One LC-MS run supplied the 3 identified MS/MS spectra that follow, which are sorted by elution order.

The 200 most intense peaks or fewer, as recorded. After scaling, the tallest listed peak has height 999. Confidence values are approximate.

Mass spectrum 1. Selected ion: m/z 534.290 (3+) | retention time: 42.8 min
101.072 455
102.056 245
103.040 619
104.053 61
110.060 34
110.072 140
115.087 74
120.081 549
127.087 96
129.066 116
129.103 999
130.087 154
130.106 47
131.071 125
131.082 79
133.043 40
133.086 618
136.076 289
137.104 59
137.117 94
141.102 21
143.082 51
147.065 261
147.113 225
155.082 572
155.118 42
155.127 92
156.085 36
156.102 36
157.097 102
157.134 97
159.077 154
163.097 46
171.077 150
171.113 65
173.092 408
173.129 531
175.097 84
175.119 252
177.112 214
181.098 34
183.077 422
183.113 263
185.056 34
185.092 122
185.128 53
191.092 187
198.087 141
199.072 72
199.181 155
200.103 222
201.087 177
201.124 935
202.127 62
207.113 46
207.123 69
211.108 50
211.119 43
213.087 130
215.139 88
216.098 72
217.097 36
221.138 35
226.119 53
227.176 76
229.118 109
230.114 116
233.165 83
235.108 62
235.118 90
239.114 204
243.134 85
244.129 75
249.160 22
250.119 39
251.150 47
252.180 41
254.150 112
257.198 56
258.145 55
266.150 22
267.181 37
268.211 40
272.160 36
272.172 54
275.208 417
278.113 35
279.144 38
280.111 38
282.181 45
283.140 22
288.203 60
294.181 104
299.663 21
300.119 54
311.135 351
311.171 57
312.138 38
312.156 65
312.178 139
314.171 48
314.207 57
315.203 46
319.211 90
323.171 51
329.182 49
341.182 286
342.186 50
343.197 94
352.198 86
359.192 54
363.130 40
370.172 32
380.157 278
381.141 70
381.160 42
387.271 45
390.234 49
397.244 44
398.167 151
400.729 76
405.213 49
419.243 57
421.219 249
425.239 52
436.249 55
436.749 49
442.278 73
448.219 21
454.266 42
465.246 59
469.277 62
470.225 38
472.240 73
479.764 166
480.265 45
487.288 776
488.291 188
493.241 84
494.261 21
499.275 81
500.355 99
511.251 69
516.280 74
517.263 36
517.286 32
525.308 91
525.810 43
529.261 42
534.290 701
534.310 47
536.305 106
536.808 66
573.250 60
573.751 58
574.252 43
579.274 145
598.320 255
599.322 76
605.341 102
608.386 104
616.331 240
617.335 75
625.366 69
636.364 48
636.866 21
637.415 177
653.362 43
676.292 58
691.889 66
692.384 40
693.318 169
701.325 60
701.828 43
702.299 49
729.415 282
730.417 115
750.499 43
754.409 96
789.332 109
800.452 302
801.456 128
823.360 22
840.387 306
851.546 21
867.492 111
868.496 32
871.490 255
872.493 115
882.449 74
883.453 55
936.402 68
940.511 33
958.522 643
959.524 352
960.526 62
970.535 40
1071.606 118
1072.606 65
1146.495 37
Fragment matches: y1 = 147.113 | y2 = 275.208 | y3 = 390.234 | y4 = 487.288 | y5 = 616.331 | y6 = 729.415 | y7 = 800.452 | y7++ = 400.729 | y8 = 871.490 | y8++ = 436.249 | y9 = 958.522 | y9++ = 479.764 | y10 = 1071.606 | y10++ = 536.305 | y12++ = 636.364 | b2 = 201.087 | b5 = 529.261 | y1-H2O = 129.103 | y1-NH3 = 130.087 | y2-H2O = 257.198 | y4-H2O = 469.277 | y5-H2O = 598.320 | y5-H2O++ = 299.663 | y9-H2O = 940.511 | b2-H2O = 183.077 | b3-H2O = 311.135 | b4-H2O = 398.167 | b5-H2O = 511.251 | a1 = 102.056 | a2 = 173.092 | internal SAA = 230.114 | internal ISA-H2O = 254.150 | internal ISA = 272.160 | internal QSL-H2O = 311.171 | internal AIE = 314.171 | internal SLI = 314.207 | internal QSL = 329.182 | internal PDK = 341.182 | internal ISAA = 343.197 | internal EPDK = 470.225 | Q immonium = 101.072 | y1-H2O isotope = 130.106 | b3-H2O isotope = 312.138 | internal PDK isotope = 342.186 | y8++ isotope = 436.749 | y9++ isotope = 480.265 | y4 isotope = 488.291 | y10++ isotope = 536.808 | y5-H2O isotope = 599.322 | y5 isotope = 617.335 | y12++ isotope = 636.866 | y6 isotope = 730.417 | y7 isotope = 801.456 | y8 isotope = 872.493 | y9 isotope = 959.524 | y9 2nd isotope = 960.526 | y10 isotope = 1072.606
Candidate: EAQSLISAAIEPDKK at M+1
ID confidence: high, 90%
Alternative assignments: none in contention
Molecular formula: C69H118N18O25
Bond coverage: 12 of 14

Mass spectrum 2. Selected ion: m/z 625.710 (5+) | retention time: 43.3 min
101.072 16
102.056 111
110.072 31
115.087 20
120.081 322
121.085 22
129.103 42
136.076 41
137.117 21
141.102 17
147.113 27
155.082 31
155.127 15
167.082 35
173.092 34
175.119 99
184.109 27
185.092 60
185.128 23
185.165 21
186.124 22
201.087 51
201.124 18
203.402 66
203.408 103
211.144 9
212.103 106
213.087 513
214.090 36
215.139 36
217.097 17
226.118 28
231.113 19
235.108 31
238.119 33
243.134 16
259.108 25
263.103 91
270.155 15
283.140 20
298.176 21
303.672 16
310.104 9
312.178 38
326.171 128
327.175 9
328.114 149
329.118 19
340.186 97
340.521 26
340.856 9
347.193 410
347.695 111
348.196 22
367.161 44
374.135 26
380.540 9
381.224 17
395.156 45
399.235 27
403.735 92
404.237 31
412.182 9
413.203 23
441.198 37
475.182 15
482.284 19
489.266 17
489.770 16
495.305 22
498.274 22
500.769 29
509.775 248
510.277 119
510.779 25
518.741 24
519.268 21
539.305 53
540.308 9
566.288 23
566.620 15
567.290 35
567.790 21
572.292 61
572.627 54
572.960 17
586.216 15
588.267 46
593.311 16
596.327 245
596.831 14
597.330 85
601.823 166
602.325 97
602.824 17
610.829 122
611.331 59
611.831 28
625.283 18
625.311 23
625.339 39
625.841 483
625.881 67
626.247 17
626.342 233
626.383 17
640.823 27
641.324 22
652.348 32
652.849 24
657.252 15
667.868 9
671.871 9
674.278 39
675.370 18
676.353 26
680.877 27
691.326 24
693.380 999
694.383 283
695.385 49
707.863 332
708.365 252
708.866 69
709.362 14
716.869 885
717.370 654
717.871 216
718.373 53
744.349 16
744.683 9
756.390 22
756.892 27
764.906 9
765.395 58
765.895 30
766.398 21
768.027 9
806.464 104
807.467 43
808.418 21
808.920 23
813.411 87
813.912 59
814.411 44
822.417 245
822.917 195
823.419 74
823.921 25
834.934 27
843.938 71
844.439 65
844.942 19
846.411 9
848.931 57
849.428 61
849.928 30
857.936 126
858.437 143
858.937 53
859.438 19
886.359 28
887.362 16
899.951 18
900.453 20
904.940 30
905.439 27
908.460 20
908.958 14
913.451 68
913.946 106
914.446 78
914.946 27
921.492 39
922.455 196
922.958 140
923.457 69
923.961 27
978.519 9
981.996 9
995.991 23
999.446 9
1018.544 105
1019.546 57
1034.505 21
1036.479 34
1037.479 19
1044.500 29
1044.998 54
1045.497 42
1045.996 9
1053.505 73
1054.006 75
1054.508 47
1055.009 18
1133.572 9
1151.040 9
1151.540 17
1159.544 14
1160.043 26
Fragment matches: y1 = 175.119 | y2 = 312.178 | y4 = 482.284 | y5 = 539.305 | y5++ = 270.155 | y6 = 596.327 | y7 = 693.380 | y7++ = 347.193 | y8 = 806.464 | y8++ = 403.735 | y9 = 921.492 | y10 = 1018.544 | y10++ = 509.775 | y10+++ = 340.186 | y11 = 1133.572 | y11++ = 567.290 | y12++ = 640.823 | y16++ = 846.411 | b2 = 243.134 | b3 = 399.235 | b9++ = 498.274 | b11++ = 610.829 | b13++ = 716.869 | b14++ = 765.395 | b15++ = 822.417 | b16++ = 857.936 | b16+++ = 572.292 | b17++ = 922.455 | b18++ = 995.991 | b19++ = 1053.505 | b21++ = 1159.544 | y7-NH3 = 676.353 | y10-H2O++ = 500.769 | b3-H2O = 381.224 | b5-H2O++ = 303.672 | b9-NH3 = 978.519 | b9-H2O++ = 489.266 | b11-H2O++ = 601.823 | b13-H2O++ = 707.863 | b14-H2O++ = 756.390 | b15-H2O++ = 813.411 | b16-H2O++ = 848.931 | b17-H2O++ = 913.451 | b17-NH3++ = 913.946 | b19-H2O++ = 1044.500 | b19-NH3++ = 1044.998 | b21-NH3++ = 1151.040 | a1 = 102.056 | a2 = 215.139 | internal PG = 155.082 | internal AE-CO = 173.092 | internal PN-CO = 184.109 | internal PD-CO = 185.092 | internal AE = 201.087 | internal LP = 211.144 | internal PN = 212.103 | internal PD = 213.087 | internal PQ = 226.118 | internal FD-CO = 235.108 | internal FD = 263.103 | internal PQG = 283.140 | internal PDL = 326.171 | internal DPD = 328.114 | internal PNAE = 412.182 | internal DPDL = 441.198 | internal FDPD = 475.182 | internal LRPQ = 495.305 | internal PGGGLH = 519.268 | internal PNAEFD = 674.278 | Q immonium = 101.072 | H immonium = 110.072 | F immonium = 120.081 | F immonium isotope = 121.085 | internal PD isotope = 214.090 | internal PDL isotope = 327.175 | internal DPD isotope = 329.118 | y10+++ isotope = 340.521 | y10+++ 2nd isotope = 340.856 | y7++ isotope = 347.695 | y7++ 2nd isotope = 348.196 | y8++ isotope = 404.237 | b9-H2O++ isotope = 489.770 | y10++ isotope = 510.277 | y10++ 2nd isotope = 510.779 | y5 isotope = 540.308 | y11++ isotope = 567.790 | b16+++ isotope = 572.627 | b16+++ 2nd isotope = 572.960 | y6 isotope = 597.330 | b11-H2O++ isotope = 602.325 | b11-H2O++ 2nd isotope = 602.824 | b11++ isotope = 611.331 | b11++ 2nd isotope = 611.831 | y12++ isotope = 641.324 | y7 isotope = 694.383 | y7 2nd isotope = 695.385 | b13-H2O++ isotope = 708.365 | b13-H2O++ 2nd isotope = 708.866 | b13-H2O++ 3rd isotope = 709.362 | b13++ isotope = 717.370 | b13++ 2nd isotope = 717.871 | b13++ 3rd isotope = 718.373 | b14-H2O++ isotope = 756.892 | b14++ isotope = 765.895 | b14++ 2nd isotope = 766.398 | y8 isotope = 807.467 | b15-H2O++ isotope = 813.912 | b15-H2O++ 2nd isotope = 814.411 | b15++ isotope = 822.917 | b15++ 2nd isotope = 823.419 | b15++ 3rd isotope = 823.921 | b16-H2O++ isotope = 849.428 | b16-H2O++ 2nd isotope = 849.928 | b16++ isotope = 858.437 | b16++ 2nd isotope = 858.937 | b16++ 3rd isotope = 859.438 | b17-NH3++ isotope = 914.446 | b17-NH3++ 2nd isotope = 914.946 | b17++ isotope = 922.958 | b17++ 2nd isotope = 923.457 | b17++ 3rd isotope = 923.961 | y10 isotope = 1019.546 | b19-NH3++ isotope = 1045.497 | b19-NH3++ 2nd isotope = 1045.996 | b19++ isotope = 1054.006 | b19++ 2nd isotope = 1054.508 | b19++ 3rd isotope = 1055.009 | b21-NH3++ isotope = 1151.540 | b21++ isotope = 1160.043
Candidate: ELRPQGSARPQPDPNAEFDPDLPGGGLHR at M+1
ID confidence: high, 90%
Alternative assignments: none in contention
Molecular formula: C134H207N43O44
Bond coverage: 19 of 28

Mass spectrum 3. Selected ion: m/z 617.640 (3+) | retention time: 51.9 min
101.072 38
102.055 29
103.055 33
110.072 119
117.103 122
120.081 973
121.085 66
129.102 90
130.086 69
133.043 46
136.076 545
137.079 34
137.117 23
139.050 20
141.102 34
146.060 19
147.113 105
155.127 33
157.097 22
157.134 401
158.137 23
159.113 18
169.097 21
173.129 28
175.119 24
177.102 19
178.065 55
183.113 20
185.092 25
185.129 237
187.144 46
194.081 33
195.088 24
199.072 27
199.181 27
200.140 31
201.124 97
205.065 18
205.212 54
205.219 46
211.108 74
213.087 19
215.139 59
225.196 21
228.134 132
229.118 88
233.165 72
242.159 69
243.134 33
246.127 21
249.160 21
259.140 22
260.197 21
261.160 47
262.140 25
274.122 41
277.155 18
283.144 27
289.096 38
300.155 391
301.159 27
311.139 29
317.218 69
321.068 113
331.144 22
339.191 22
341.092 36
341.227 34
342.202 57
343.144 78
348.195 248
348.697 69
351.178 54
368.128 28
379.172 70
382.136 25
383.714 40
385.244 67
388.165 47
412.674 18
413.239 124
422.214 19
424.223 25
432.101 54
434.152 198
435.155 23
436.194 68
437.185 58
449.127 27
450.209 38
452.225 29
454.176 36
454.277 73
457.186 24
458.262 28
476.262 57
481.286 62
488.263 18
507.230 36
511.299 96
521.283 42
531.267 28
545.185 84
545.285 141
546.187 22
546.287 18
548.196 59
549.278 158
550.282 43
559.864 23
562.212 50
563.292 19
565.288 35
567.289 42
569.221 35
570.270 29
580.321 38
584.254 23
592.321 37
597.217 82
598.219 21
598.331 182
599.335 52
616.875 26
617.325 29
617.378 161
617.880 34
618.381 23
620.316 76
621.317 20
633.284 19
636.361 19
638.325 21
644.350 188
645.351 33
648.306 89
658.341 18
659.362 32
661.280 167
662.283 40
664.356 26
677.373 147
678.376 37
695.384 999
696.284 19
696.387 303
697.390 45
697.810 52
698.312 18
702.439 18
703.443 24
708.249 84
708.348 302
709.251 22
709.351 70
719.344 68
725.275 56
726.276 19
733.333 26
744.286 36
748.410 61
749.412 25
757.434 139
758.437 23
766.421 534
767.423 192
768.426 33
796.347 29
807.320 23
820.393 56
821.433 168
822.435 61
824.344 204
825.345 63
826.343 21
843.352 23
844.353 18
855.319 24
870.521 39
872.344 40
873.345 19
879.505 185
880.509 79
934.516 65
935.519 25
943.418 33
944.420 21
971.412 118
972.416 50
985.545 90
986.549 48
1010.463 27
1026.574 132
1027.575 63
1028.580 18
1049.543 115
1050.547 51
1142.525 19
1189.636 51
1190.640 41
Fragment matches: y1 = 147.113 | y2 = 260.197 | y3 = 317.218 | y3++ = 159.113 | y4 = 454.277 | y5 = 511.299 | y6 = 598.331 | y7 = 695.384 | y7++ = 348.195 | y8 = 766.421 | y8++ = 383.714 | y9 = 879.505 | y10 = 1026.574 | y11 = 1189.636 | b2 = 228.134 | b3 = 388.165 | b4 = 548.196 | b5 = 661.280 | b6 = 824.344 | b7 = 971.412 | y1-H2O = 129.102 | y1-NH3 = 130.086 | y6-H2O = 580.321 | y7-H2O = 677.373 | y7-H2O++ = 339.191 | y8-H2O = 748.410 | b2-NH3 = 211.108 | b6-NH3 = 807.320 | a2 = 200.140 | a5 = 633.284 | a6 = 796.347 | a7 = 943.418 | internal AP-CO = 141.102 | internal PS-CO = 157.097 | internal IA-CO = 157.134 | internal AP = 169.097 | internal PS = 185.092 | internal IA = 185.129 | internal GH = 195.088 | internal FI-CO = 233.165 | internal C(+57.02)L-CO = 246.127 | internal LY-CO = 249.160 | internal FI = 261.160 | internal C(+57.02)L = 274.122 | internal LY = 277.155 | internal YF-CO = 283.144 | internal QC(+57.02) = 289.096 | internal YF = 311.139 | internal C(+57.02)C(+57.02) = 321.068 | internal PSGH = 379.172 | internal LYF = 424.223 | internal C(+57.02)C(+57.02)L = 434.152 | internal PSGHG = 436.194 | internal C(+57.02)LY = 437.185 | internal QC(+57.02)C(+57.02) = 449.127 | internal PSGHGL = 549.278 | internal QC(+57.02)C(+57.02)L = 562.212 | internal C(+57.02)LYF = 584.254 | internal C(+57.02)C(+57.02)LY = 597.217 | Q immonium = 101.072 | H immonium = 110.072 | F immonium = 120.081 | C(cam) immonium = 133.043 | Y immonium = 136.076 | F immonium isotope = 121.085 | Y immonium isotope = 137.079 | internal IA-CO isotope = 158.137 | y7++ isotope = 348.697 | internal C(+57.02)C(+57.02)L isotope = 435.155 | internal PSGHGL isotope = 550.282 | internal C(+57.02)C(+57.02)LY isotope = 598.219 | y6 isotope = 599.335 | b5 isotope = 662.283 | y7-H2O isotope = 678.376 | y7 isotope = 696.387 | y7 2nd isotope = 697.390 | y8-H2O isotope = 749.412 | y8 isotope = 767.423 | y8 2nd isotope = 768.426 | b6 isotope = 825.345 | b6 2nd isotope = 826.343 | y9 isotope = 880.509 | a7 isotope = 944.420 | b7 isotope = 972.416 | y10 isotope = 1027.575 | y10 2nd isotope = 1028.580 | y11 isotope = 1190.640
Candidate: VQC(+57.02)C(+57.02)LYFIAPSGHGLK at M+1
ID confidence: high, 90%
Alternative assignments: none in contention
Molecular formula: C83H128N22O22S2
Bond coverage: 14 of 15

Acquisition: The sample originates from Homo sapiens. enzyme=trypsin. These are HCD spectra.